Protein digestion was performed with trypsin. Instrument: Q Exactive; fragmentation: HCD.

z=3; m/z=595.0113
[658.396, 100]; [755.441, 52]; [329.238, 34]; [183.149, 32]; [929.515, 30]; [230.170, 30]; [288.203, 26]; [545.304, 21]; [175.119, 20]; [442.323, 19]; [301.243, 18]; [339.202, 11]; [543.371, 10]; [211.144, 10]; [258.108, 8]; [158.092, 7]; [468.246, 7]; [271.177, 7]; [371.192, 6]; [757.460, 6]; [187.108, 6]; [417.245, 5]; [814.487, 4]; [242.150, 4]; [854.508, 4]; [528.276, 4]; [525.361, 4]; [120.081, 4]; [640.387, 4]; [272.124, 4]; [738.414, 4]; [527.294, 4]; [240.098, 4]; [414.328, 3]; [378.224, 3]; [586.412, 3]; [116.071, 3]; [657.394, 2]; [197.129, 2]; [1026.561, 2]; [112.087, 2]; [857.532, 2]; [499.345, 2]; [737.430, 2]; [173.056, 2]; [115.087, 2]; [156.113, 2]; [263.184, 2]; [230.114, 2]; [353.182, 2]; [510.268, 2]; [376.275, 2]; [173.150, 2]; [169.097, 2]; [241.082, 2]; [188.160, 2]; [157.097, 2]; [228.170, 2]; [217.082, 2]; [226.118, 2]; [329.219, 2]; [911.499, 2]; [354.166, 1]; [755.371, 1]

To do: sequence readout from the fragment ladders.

With a charge of 3+, the precursor at m/z 595.0113 amounts to 1782.012 Da as a neutral molecule.

From the C-terminus, the y series, with water plus one proton (19.018) as its origin:
y1 175.119: +156.101 = R
y2 288.203: +113.084 = L/I
y3 417.245: +129.042 = E
y4 545.304: +128.059 = Q
y6 755.441: +210.137 = maybe L/I + P; order not shown
y7 854.508: +99.067 = V
y9 1026.561: +172.053 = maybe D + G; order not shown
Gap from the last y ion to MH+: 756.46 = unidentified residues

b ladder, starting at 1.007 for a proton, read from the N-terminus:
b1 329.238: +328.231 = V with the terminal +229.16
b2 442.323: +113.085 = L/I
b3 543.371: +101.048 = T
b4 658.396: +115.025 = D
b5 757.460: +99.064 = V
b6 814.487: +57.027 = G
b7 929.515: +115.028 = D

From these steps alone: (tmt)-VLTDVGDV[gap 210.137]QELR. L is written for L/I.

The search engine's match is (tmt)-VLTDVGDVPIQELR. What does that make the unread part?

210.137 = PI (calculated 210.137)
Its calculated mass is 1782.009 Da, and the precursor gives 1782.012.

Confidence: 99%
What each peak is: 112.087 is R-NH3 immonium, 157.097 is internal-VG, 158.092 is y1-NH3, 173.056 is internal-GD, 175.119 is y1, 183.149 is internal-PI-CO, 197.129 is internal-VP, 211.144 is internal-PI, 217.082 is internal-TD, 230.114 is internal-QE-CO, 230.170 is cleaved tag, 240.098 is internal-QE-H2O, 242.150 is internal-IQ, 258.108 is internal-QE, 271.177 is y2-NH3, 272.124 is internal-DVG, 288.203 is y2, 301.243 is a1, 329.238 is b1, 339.202 is internal-PIQ, 353.182 is internal-IQE-H2O, 371.192 is internal-IQE, 378.224 is y6^2, 414.328 is a2, 417.245 is y3, 442.323 is b2, 468.246 is internal-PIQE, 525.361 is b3-H2O, 527.294 is y4-H2O, 528.276 is y4-NH3, 543.371 is b3, 545.304 is y4, 640.387 is b4-H2O, 658.396 is b4, 737.430 is y6-H2O, 738.414 is y6-NH3, 755.441 is y6, 757.460 is b5, 814.487 is b6, 854.508 is y7, 911.499 is b7-H2O, 929.515 is b7, 1026.561 is y9